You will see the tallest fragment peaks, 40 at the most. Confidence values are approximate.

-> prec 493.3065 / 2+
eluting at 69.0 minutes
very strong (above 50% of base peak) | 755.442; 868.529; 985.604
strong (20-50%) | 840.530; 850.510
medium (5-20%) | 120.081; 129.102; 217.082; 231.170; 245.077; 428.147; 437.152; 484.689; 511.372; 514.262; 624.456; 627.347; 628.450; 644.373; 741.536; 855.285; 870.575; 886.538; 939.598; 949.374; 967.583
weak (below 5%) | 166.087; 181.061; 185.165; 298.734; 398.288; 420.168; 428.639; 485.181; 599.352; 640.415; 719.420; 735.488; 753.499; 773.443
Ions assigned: y2 (231.170), y5 (628.450), y6 (741.536), y7 (870.575), b2 (245.077), b4 (514.262), b5 (627.347), b6 (755.442), b7 (868.529), b7-18 (850.510), a2 (217.082), a5 (599.352), a7 (840.530), prec (985.604), internal RLK (398.288), internal IRLK (511.372)
Suggested sequence: DEIRLKIV (high)
Bond coverage: 7 of 7 | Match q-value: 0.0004 | From protein: DNA-directed RNA polymerase II subunit RPB7 (POLR2G, P62487) | Protein positions: 141-148

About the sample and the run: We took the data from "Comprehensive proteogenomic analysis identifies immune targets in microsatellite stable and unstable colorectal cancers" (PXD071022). Source species: Homo sapiens. Sample conditions: material: primary tumor tissue (large intestine); clinical group: colorectal adenocarcinoma; extract: HLA class I peptides (W6/32 immunoprecipitation). There was no protease digestion in this experiment. Source instrument: Orbitrap Ascend.